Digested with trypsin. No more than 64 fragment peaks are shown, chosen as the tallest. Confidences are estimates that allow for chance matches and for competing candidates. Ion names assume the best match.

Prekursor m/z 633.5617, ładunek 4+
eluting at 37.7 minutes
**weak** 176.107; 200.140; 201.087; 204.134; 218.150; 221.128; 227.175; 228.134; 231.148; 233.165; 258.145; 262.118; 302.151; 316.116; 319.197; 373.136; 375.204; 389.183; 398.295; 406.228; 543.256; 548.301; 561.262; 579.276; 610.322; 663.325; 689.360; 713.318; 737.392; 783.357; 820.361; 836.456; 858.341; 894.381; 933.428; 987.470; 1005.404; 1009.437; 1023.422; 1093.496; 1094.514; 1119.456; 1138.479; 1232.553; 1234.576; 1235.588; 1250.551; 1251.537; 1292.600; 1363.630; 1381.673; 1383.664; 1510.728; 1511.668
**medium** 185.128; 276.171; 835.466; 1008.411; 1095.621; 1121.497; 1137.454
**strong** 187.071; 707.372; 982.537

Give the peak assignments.
187.07 → b2
200.14 → y2-H2O
201.09 → int. AE
218.15 → y2
227.18 → int. LI
228.13 → int. NL
262.12 → int. FN
276.17 → int. FK
302.15 → int. PGF
316.12 → b3
319.20 → y3
373.14 → b4
375.20 → int. FNL
389.18 → int. PGFS
406.23 → y4
561.26 → int. PGFSTA
610.32 → y6
689.36 → y7-H2O
707.37 → y7
835.47 → y8
836.46 → y8 M+1
982.54 → y9
1095.62 → y10

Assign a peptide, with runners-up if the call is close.
DAEGMSDREAFNLIFKPGFSTAK
Certainty: 99%
Could also be: none found

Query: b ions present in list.
b2, b3 and b4.